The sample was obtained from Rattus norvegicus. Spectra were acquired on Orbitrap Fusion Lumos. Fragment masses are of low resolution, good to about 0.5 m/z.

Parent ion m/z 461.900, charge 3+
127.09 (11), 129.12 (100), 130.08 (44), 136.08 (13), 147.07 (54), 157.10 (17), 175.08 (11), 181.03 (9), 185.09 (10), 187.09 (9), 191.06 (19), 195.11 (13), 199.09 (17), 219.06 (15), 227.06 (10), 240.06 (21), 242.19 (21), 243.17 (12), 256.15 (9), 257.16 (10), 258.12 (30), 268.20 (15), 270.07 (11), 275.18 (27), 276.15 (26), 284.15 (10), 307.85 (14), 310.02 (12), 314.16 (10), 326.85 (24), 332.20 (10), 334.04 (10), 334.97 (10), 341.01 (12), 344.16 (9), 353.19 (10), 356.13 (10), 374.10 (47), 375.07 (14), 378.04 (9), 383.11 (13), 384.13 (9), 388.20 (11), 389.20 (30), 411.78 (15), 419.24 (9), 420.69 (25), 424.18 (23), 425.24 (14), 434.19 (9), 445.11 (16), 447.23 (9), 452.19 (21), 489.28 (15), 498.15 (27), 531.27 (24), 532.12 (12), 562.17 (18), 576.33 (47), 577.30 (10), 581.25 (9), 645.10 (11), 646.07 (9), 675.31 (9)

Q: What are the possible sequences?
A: M[+15.9949]ALDDM[+15.9949]VSTLKK (99%)

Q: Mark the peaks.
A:
mz,ion
129.12,y(1)-H2O
147.07,y(1)
191.06,a(2)
219.06,b(2)
257.16,y(2)-H2O
258.12,y(2)-NH3
275.18,y(2)
314.16,b(3)-H2O
332.20,b(3)
388.20,y(3)
389.20,y(10)^3+
411.78,y(7)^2+
447.23,b(4)
489.28,y(4)
562.17,b(5)
576.33,y(5)
577.30,y(5) M+1

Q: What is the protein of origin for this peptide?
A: T-complex protein 1 subunit gamma (Cct3, Q6P502), residues 128 to 139.

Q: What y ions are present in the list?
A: y1, y2, y3, y4, y5, y7 and y10.

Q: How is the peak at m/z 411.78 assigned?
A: The annotation at m/z 411.78 is y(7)^2+, which stands for the last 7 residues (MVSTLKK), charge 2+.